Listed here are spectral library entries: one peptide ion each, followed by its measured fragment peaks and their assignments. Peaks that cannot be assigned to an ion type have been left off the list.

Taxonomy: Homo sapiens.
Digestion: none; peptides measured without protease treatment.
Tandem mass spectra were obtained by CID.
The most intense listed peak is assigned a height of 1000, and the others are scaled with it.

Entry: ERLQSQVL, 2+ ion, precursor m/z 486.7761
216.097 (20) internal QS, 231.170 (140) y_2,
269.123 (24) b_2-NH3, 286.150 (34) b_2,
315.166 (26) internal SQV, 359.227 (24) y_3,
362.690 (28) b_6-H2O 2+, 371.695 (22) b_6 2+,
412.224 (601) b_7-H2O 2+, 421.230 (1000) b_7 2+,
446.260 (120) y_4, 509.281 (39) b_4-H2O,
527.293 (175) b_4, 596.317 (22) b_5-H2O,
614.325 (33) b_5, 687.403 (51) y_6,
724.374 (131) b_6-H2O, 742.385 (282) b_6,
823.443 (220) b_7-H2O, 841.453 (298) b_7
Assignment confidence: 99%

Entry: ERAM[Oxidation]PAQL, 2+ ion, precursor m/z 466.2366
242.149 (85) y_2-H2O, 243.133 (55) y_2-NH3,
260.160 (120) y_2, 286.150 (53) b_2,
297.155 (53) internal PAQ, 327.654 (61) b_6-H2O 2+,
336.660 (58) b_6 2+, 391.684 (194) b_7-H2O 2+,
400.689 (1000) b_7 2+, 428.250 (416) y_4,
486.214 (145) b_4-H2O, 504.222 (353) b_4,
654.305 (111) b_6-H2O, 672.312 (219) b_6,
782.362 (146) b_7-H2O, 800.371 (170) b_7
Assignment confidence: 95%

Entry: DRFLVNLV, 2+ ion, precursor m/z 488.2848
327.202 (51) y_3-H2O, 345.213 (171) y_3,
421.231 (386) b_7-NH3 2+, 429.745 (1000) b_7 2+,
444.282 (106) y_4, 532.286 (109) b_4,
631.357 (360) b_5, 745.399 (176) b_6,
858.483 (332) b_7
Assignment confidence: 98%